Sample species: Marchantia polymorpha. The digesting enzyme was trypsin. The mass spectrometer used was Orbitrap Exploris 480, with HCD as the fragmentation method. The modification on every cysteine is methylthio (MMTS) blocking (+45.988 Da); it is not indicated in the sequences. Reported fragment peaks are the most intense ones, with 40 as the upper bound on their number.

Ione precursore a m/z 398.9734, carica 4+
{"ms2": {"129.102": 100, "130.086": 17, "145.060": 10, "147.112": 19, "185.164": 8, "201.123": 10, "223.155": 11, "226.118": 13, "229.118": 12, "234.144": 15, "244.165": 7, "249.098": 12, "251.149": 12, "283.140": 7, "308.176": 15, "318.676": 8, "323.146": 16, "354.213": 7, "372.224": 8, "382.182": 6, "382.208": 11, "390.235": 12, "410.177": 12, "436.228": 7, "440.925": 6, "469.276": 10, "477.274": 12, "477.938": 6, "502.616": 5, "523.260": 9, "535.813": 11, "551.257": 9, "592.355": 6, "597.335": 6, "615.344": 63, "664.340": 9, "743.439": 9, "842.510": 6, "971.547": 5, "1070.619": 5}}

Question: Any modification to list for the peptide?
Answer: Modifications to report: none.

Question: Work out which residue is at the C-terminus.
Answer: Lysine, K.

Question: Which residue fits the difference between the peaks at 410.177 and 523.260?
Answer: Measured gap 113.083 versus residue mass 113.084: a match to leucine or isoleucine (L/I).

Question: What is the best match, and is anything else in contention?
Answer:
* SGQHIVEVKPQGVSK: 99%

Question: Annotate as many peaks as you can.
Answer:
y1 147.11
y2 234.14
y4 390.24
y6 615.34
y6 2+ 308.18
y7 743.44
y7 2+ 372.22
y8 842.51
y9 971.55
y10 1070.62
y10 2+ 535.81
y11 2+ 592.36
y12 3+ 440.93
y14 3+ 502.62
b2 145.06
b4 410.18
b5 523.26
y1-H2O 129.10
y1-NH3 130.09
y6-H2O 597.34
y9-H2O 2+ 477.27
a4 382.18
internal-VE-CO 201.12
internal-HI-CO 223.16
internal-PQ 226.12
internal-VE 229.12
internal-HI 251.15
internal-PQG 283.14
internal-GQH 323.15
internal-KPQ 354.21
internal-PQGV 382.21
internal-GQHI 436.23

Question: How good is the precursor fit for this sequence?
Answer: Theory gives m/z 398.9743; the error is then -2.3 ppm.